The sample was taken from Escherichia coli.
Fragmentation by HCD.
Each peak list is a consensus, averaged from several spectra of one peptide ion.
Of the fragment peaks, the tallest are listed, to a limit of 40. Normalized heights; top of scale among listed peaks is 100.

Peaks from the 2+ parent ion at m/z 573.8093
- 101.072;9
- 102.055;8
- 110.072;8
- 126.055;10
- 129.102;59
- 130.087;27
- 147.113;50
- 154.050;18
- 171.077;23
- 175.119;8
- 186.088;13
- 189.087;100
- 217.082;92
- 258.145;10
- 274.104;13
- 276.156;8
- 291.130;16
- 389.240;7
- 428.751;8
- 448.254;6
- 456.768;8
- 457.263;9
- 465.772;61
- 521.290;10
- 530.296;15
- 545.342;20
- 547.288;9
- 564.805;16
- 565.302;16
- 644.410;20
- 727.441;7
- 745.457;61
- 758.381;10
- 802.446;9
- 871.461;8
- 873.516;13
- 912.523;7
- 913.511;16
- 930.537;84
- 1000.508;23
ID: SEGQTVRLEK
Posterior probability: 0.99
PTMs: none; Formula: C47H83N15O18; Theoretical neutral mass: 1145.6041 Da; Explained intensity: 88%
Fragment annotation:
- 101.072;9 (imm Q)
- 102.055;8 (imm E)
- 110.072;8 (none)
- 126.055;10 (none)
- 129.102;59 (y1-H2O)
- 130.087;27 (y1-NH3)
- 147.113;50 (y1)
- 154.050;18 (none)
- 171.077;23 (none)
- 175.119;8 (none)
- 186.088;13 (internal GQ)
- 189.087;100 (a2)
- 217.082;92 (b2)
- 258.145;10 (y2-H2O)
- 274.104;13 (b3)
- 276.156;8 (y2)
- 291.130;16 (none)
- 389.240;7 (y3)
- 428.751;8 (y7-NH3(2+))
- 448.254;6 (none)
- 456.768;8 (y8-H2O(2+))
- 457.263;9 (y8-NH3(2+))
- 465.772;61 (y8(2+))
- 521.290;10 (y9-H2O(2+))
- 530.296;15 (y9(2+))
- 545.342;20 (y4)
- 547.288;9 (none)
- 564.805;16 (precursor-H2O(2+))
- 565.302;16 (precursor-NH3(2+))
- 644.410;20 (y5)
- 727.441;7 (y6-H2O)
- 745.457;61 (y6)
- 758.381;10 (b7)
- 802.446;9 (none)
- 871.461;8 (b8)
- 873.516;13 (y7)
- 912.523;7 (y8-H2O)
- 913.511;16 (y8-NH3)
- 930.537;84 (y8)
- 1000.508;23 (b9)